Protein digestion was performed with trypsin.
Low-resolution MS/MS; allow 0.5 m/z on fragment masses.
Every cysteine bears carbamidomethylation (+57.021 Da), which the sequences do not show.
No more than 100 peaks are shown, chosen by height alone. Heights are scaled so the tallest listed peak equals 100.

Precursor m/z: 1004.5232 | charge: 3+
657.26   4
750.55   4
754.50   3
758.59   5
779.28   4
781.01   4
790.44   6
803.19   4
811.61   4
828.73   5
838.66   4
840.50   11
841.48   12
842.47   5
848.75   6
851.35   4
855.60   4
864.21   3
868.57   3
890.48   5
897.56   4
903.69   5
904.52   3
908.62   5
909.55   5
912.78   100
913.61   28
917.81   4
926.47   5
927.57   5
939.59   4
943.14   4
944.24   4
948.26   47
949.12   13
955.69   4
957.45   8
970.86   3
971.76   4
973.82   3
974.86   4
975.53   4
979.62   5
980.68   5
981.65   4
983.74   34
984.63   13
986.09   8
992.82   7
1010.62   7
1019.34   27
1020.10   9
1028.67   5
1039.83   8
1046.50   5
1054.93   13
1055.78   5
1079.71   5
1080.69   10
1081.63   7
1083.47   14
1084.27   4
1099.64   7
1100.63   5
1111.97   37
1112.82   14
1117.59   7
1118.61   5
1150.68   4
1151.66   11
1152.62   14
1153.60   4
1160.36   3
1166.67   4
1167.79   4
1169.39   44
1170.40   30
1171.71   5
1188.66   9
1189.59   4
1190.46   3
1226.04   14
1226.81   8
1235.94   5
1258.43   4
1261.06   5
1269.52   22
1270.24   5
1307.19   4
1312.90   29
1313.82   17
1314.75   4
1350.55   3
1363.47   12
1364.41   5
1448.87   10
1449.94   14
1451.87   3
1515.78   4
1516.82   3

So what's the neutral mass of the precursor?
Applying (m/z − 1.00728) × 3 yields 3010.548 Da.

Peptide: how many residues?
34 residues.

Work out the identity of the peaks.
mz,ion
912.78,y19²⁺
948.26,y20²⁺ +A
983.74,y21²⁺ +A
1019.34,y22²⁺ +A
1054.93,y23²⁺ +A
1083.47,y24²⁺ +G
1111.97,y25²⁺ +G
1169.39,y26²⁺ +D
1226.04,y27²⁺ +L
1269.52,y28²⁺ +S
1312.90,y29²⁺ +S
1363.47,y30²⁺ +T
790.44,b9
975.53,b12 +GGA
1046.50,b13 +A
1117.59,b14 +A
1188.66,b15 +A
957.45,b12-H2O
1118.61,b14+i
1189.59,b15+i

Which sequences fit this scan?
AGSATSSLDGGAAAAPARPSGPPPQVGAPLGTPK
Reliability: firm

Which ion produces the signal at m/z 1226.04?
The identity of the m/z 1226.04 peak is y27²⁺: the last 27 residues (LDGGAAAAPARPSGPPPQVGAPLGTPK), charge 2+.

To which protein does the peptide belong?
Uncharacterized protein (CHLRE_07g319300v5, A0A2K3DIY0), residues 385 to 418.

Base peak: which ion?
m/z 912.78 is due to y19²⁺, that is, the last 19 residues (PARPSGPPPQVGAPLGTPK), charge 2+.

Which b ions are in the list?
b9, b12, b13, b14 and b15.